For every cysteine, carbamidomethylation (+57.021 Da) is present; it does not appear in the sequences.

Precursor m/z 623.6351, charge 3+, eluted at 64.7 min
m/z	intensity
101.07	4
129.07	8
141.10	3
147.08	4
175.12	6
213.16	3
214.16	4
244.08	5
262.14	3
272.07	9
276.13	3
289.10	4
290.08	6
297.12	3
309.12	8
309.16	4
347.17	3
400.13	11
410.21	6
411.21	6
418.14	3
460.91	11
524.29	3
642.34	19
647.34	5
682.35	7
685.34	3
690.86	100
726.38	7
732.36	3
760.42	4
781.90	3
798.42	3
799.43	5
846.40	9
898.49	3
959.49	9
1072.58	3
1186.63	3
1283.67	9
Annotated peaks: 101.07 imm. Q; 175.12 y1; 272.07 b2-H2O; 289.10 CQ internal; 290.08 b2; 309.16 PPN internal; 400.13 b3-H2O; 418.14 b3; 642.34 y11(2+); 682.35 y12-NH3(2+); 690.86 y12(2+); 726.38 y13(2+); 732.36 y6; 781.90 y14-NH3(2+); 846.40 y7; 959.49 y8; 1283.67 y11
Candidate: ECQAPPNILNGQKEDR
Match probability: 0.99
Next best: nothing close
Modifications: only the fixed ones
Precursor mass error: -0.6 ppm
Explained intensity: 68%
Backbone bonds with an ion: 8 of 15
Organism: Homo sapiens
Residues whose order the peaks leave open: E1-C2, P6-I8, G11-D15

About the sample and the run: organism=Homo sapiens. The digestion used trypsin. Tandem mass spectra were obtained by HCD.